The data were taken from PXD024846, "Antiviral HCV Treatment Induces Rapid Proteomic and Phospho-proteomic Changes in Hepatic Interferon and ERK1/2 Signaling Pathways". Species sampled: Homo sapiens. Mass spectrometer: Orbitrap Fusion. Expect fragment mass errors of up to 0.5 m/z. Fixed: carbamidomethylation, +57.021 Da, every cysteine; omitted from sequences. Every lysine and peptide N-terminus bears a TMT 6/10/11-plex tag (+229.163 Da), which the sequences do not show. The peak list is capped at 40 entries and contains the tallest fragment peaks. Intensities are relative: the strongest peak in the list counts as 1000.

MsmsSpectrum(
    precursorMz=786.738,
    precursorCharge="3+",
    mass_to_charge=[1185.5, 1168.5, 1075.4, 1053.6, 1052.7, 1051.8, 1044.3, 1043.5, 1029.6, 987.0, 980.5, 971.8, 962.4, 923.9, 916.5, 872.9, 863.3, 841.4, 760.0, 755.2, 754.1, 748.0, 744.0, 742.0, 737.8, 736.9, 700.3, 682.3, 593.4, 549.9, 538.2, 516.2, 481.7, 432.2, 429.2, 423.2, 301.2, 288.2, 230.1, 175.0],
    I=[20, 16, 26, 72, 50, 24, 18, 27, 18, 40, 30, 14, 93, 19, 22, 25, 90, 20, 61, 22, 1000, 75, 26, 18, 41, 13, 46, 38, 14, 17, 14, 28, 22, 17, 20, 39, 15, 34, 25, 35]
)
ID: AQSPSYVISTGVS[+79.9663]PSRGSLR
Confidence in the match: 0.55
Could also be: AQSPSYVISTGVSPSRGS[+79.9663]LR 0.20; AQSPSYVISTGVSPS[+79.9663]RGSLR 0.10; AQSPSYVIST[+79.9663]GVSPSRGSLR 0.05
Protein match: Plakophilin-4 (PKP4, Q99569) | Residues: 219-238 | Protein's organism: Homo sapiens
Ions assigned, assuming the first: 754.1 = parent-98^3, 962.4 = b(7), 863.3 = b(6), 700.3 = b(5), 987.0 = b(18)-98^2, 682.3 = b(5)-18, 175.0 = y(1), 288.2 = y(2), 980.5 = y(19)-98^2, 516.2 = b(3), 1043.5 = b(19)-98^2, 1075.4 = b(8), 872.9 = y(17)-98^2, 916.5 = y(18)-98^2, 429.2 = b(2), 841.4 = y(8)-98, 1185.5 = y(12)-98, 432.2 = y(4)